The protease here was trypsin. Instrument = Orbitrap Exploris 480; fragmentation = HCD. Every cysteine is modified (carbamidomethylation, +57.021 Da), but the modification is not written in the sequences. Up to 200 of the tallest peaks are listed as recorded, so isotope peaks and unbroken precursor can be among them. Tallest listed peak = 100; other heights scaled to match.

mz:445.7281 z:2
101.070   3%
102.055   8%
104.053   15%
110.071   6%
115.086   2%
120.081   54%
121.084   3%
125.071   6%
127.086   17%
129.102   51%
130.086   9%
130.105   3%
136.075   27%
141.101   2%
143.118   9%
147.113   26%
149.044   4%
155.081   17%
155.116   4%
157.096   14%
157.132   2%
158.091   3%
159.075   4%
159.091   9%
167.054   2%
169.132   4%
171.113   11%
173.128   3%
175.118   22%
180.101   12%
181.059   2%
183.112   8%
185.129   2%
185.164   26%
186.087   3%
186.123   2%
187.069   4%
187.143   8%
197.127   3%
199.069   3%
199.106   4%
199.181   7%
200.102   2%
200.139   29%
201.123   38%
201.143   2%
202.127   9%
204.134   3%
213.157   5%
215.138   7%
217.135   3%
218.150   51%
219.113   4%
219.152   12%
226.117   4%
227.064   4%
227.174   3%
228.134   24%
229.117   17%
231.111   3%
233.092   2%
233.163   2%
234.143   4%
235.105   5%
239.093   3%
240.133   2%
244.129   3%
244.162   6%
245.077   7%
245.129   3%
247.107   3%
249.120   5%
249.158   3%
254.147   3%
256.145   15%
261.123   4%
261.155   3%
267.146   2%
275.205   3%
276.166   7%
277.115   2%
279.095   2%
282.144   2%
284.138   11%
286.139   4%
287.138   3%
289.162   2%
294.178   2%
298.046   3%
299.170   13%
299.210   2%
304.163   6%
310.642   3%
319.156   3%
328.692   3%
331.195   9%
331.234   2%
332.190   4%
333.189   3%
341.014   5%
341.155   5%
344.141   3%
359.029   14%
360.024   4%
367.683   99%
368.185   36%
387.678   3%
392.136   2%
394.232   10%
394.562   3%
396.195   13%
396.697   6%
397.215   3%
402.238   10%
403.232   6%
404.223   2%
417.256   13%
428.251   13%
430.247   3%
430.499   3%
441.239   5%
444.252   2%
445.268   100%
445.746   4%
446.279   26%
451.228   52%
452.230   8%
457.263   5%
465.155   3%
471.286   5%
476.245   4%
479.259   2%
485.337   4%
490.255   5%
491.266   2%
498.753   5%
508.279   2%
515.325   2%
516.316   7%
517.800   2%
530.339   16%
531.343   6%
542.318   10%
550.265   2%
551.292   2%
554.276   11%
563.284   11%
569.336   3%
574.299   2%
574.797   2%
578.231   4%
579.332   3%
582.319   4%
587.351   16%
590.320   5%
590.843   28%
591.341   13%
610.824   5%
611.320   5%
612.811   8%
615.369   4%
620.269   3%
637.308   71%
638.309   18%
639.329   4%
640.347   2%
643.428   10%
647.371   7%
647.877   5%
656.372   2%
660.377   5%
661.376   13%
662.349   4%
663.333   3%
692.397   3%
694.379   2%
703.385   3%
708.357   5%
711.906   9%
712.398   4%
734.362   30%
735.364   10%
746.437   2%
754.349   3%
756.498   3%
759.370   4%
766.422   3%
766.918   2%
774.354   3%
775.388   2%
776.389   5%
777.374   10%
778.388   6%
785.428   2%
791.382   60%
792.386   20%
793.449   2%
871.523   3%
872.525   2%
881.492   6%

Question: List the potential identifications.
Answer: VGPWFER (high, 99%)

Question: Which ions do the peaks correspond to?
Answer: {"175.118": "y1+ +R", "304.163": "y2+ +E", "451.228": "y3+ +F", "637.308": "y4+ +W", "319.156": "y4++", "734.362": "y5+ +P", "367.683": "y5++", "791.382": "y6+ +G", "396.195": "y6++", "157.096": "b2+ +VG", "254.147": "b3+ +P", "158.091": "y1-NH3+", "287.138": "y2-NH3+", "310.642": "y4-NH3++", "774.354": "y6-NH3+", "387.678": "y6-NH3++", "129.102": "a2+", "102.055": "imm. E", "120.081": "imm. F", "159.091": "imm. W", "121.084": "imm. F 13C", "130.105": "a2+ 13C", "368.185": "y5++ 13C", "396.697": "y6++ 13C", "452.230": "y3+ 13C", "638.309": "y4+ 13C", "735.364": "y5+ 13C", "792.386": "y6+ 13C"}